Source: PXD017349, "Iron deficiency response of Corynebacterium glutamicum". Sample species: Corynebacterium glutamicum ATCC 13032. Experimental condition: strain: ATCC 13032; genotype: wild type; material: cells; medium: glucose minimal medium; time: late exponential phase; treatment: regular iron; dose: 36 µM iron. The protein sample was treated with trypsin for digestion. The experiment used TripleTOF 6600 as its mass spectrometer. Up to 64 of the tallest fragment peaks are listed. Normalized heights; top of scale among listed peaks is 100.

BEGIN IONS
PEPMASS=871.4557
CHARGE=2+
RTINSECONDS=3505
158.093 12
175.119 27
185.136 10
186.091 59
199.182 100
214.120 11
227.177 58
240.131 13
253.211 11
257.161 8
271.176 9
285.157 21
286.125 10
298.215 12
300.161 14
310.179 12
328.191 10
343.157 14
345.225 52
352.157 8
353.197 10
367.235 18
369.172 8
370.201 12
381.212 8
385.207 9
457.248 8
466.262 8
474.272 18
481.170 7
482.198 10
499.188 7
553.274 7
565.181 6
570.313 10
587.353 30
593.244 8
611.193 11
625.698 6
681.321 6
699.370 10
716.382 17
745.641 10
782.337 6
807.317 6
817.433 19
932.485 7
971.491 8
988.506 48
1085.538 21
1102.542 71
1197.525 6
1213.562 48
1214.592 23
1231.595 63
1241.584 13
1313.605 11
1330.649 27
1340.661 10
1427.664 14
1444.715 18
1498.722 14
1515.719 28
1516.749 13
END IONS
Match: LIANVENGNTELEGLR
Reliability: secure
Modifications: none | Error: -2.2 ppm | Matched intensity: 65% | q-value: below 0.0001 | Taxon: Corynebacterium glutamicum | Order not shown by the fragments: G8-N9, G14-L15
Peak identities: 175.119 [y1], 345.225 [y3], 474.272 [y4], 587.353 [y5], 716.382 [y6], 817.433 [y7], 988.506 [y9], 1102.542 [y10], 1231.595 [y11], 1330.649 [y12], 1444.715 [y13], 1515.719 [y14], 227.177 [b2], 298.215 [b3], 158.093 [y1-17], 271.176 [y2-17], 457.248 [y4-17], 570.313 [y5-17], 699.370 [y6-17], 971.491 [y9-17], 1085.538 [y10-17], 1213.562 [y11-18], 1427.664 [y13-17], 1498.722 [y14-17], 199.182 [a2], 214.120 [NV internal], 285.157 [ANV internal]